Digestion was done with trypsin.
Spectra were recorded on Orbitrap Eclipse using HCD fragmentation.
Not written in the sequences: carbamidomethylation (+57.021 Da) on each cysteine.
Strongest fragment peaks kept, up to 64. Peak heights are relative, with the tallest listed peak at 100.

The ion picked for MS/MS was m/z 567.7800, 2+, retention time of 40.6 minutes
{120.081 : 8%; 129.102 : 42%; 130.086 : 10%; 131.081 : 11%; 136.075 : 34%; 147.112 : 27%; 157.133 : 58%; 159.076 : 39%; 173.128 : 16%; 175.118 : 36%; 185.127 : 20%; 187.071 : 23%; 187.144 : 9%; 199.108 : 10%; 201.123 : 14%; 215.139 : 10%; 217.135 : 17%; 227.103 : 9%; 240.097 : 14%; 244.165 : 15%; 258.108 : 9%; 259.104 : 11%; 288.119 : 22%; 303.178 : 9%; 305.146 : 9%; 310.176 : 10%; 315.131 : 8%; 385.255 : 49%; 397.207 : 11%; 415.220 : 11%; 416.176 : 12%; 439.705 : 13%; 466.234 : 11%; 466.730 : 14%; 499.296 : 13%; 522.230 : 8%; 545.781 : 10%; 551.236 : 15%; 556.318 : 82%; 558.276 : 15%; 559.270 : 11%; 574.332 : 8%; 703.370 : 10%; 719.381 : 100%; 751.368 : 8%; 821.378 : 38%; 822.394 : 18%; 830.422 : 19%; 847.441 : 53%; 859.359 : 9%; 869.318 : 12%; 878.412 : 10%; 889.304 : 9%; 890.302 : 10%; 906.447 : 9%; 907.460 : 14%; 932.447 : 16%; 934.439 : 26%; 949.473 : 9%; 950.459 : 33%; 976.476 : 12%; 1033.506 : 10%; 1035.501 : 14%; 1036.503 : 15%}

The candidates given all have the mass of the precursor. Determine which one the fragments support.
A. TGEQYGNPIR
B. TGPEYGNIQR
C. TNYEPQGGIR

A

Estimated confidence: 99%
What each peak is: 719.381 y6; 556.318 y5; 847.441 y7; 385.255 y3; 159.076 b2; 175.118 y1; 136.075 immonium Y; 187.071 internal GE; 288.119 b3; 240.097 internal EQ-H2O; 499.296 y4; 976.476 y8; 416.176 b4; 559.270 prec-NH3^2; 131.081 a2; 1033.506 y9; 258.108 internal EQ; 315.131 internal GEQ